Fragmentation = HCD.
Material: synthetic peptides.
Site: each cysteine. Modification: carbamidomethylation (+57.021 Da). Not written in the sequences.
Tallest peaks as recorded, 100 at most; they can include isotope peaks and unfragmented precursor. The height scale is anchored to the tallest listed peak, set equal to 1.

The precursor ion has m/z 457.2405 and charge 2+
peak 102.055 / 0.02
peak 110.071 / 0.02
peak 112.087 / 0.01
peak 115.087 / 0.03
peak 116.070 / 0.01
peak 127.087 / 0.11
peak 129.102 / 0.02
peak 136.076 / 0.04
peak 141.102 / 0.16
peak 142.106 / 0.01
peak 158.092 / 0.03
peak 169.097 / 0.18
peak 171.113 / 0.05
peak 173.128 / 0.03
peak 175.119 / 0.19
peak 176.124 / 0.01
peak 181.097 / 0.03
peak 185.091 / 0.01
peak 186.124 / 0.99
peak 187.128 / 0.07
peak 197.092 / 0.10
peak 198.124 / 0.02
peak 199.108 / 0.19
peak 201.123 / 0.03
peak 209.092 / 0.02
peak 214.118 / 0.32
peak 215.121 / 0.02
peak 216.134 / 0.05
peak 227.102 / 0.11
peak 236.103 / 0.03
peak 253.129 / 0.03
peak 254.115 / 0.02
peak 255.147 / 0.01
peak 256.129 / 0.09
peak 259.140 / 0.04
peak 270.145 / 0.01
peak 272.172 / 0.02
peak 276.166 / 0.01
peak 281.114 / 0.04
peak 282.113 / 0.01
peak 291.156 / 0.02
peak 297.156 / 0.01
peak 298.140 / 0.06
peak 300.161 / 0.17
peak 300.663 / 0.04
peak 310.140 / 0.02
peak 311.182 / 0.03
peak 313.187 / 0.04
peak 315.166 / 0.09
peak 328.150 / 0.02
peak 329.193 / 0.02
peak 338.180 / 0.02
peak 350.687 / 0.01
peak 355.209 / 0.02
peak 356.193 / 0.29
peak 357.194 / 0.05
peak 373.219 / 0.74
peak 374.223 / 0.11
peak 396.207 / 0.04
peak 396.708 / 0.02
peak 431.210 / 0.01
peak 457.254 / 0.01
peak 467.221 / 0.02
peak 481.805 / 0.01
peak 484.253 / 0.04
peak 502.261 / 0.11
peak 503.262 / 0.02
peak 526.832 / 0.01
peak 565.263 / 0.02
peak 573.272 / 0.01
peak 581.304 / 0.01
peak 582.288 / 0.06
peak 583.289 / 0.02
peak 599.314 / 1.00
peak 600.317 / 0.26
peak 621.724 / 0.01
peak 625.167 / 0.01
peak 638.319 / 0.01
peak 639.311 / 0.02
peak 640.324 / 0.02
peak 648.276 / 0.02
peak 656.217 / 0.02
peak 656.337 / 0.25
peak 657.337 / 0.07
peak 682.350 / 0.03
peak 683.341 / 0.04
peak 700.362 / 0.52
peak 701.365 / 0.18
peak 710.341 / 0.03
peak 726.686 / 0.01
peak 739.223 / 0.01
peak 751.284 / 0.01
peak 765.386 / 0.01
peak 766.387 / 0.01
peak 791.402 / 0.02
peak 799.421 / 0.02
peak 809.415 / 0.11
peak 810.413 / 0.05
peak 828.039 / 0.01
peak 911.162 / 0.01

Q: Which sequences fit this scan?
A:
1) NVTPEPTR (0.99)

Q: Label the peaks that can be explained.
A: 175.119 [y1], 276.166 [y2], 373.219 [y3], 502.261 [y4], 599.314 [y5], 300.161 [y5²⁺], 700.362 [y6], 350.687 [y6²⁺], 214.118 [b2], 315.166 [b3], 638.319 [b6], 158.092 [y1-NH3], 259.140 [y2-NH3], 355.209 [y3-H2O], 356.193 [y3-NH3], 484.253 [y4-H2O], 581.304 [y5-H2O], 582.288 [y5-NH3], 291.156 [y5-H2O²⁺], 682.350 [y6-H2O], 683.341 [y6-NH3], 197.092 [b2-NH3], 297.156 [b3-H2O], 298.140 [b3-NH3], 186.124 [a2], 171.113 [internal-TP-CO], 173.128 [internal-VT-CO], 181.097 [internal-TP-H2O], 199.108 [internal-TP], 201.123 [internal-VT], 209.092 [internal-PE-H2O], 227.102 [internal-PE], 310.140 [internal-TPE-H2O], 328.150 [internal-TPE], 102.055 [Imm-E], 112.087 [Imm-R-NH3], 176.124 [y1 13C], 187.128 [a2 13C], 215.121 [b2 13C], 300.663 [y5²⁺ 13C], 357.194 [y3-NH3 13C], 374.223 [y3 13C], 503.262 [y4 13C], 583.289 [y5-NH3 13C], 600.317 [y5 13C], 701.365 [y6 13C]

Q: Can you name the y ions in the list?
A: y1, y2, y3, y4, y5 and y6.

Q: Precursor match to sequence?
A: Expected m/z 457.2405; deviation -0.1 ppm.

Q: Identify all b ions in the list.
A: b2, b3 and b6.

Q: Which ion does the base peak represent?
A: That peak, m/z 599.314, is y5: the last 5 residues (PEPTR), charge 1+.